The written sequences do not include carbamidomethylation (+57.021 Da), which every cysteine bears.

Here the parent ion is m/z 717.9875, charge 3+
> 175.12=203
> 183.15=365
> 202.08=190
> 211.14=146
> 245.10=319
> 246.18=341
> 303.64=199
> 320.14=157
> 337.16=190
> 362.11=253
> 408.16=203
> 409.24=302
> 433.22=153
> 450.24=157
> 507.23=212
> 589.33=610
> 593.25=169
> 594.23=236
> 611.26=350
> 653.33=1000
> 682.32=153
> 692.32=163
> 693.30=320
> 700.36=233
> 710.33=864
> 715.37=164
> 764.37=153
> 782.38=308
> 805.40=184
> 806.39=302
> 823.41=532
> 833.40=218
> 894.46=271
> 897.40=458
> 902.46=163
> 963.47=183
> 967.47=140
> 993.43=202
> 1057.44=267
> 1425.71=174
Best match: Q(+0.98)AHLCVLASNCDEPM(+15.99)YVK
Assignment confidence: probable, 85%
Could also be: none
Modifications: deamidation on Q1 and oxidation on M15; Calculated monoisotopic mass: 2150.9435 Da; Precursor mass error: -1.3 ppm; Matched intensity: 73%; Source protein: Small ribosomal subunit protein eS12 (RPS12, P25398); Location: 46-63; Residues the ladder does not order: Q1-C5, S9-N10, P14-M15, V17-K18
Peak labels: y2 (246.18) | y3 (409.24) | y5 (653.33) | y6 (782.38) | y7 (897.40) | y8 (1057.44) | b5 (611.26) | b6 (710.33) | b7 (823.41) | b8 (894.46) | y5-CH4SO (589.33) | y6-H2O (764.37) | y7-CH4SO (833.40) | y8-CH4SO (993.43) | b3-H2O (320.14) | b4-H2O (433.22) | b5-NH3 (594.23) | b6-H2O (692.32) | b6-NH3 (693.30) | b7-H2O (805.40) | b9-H2O (963.47) | internal SN (202.08) | internal PM(+15.99) (245.10) | internal PM(+15.99)Y (408.16) | internal PM(+15.99)YV (507.23)

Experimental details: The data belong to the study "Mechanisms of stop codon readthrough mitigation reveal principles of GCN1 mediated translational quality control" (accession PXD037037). Organisms in this study: Caenorhabditis elegans and Homo sapiens. The protease used was trypsin. Instrument: Q Exactive HF; fragmentation: HCD.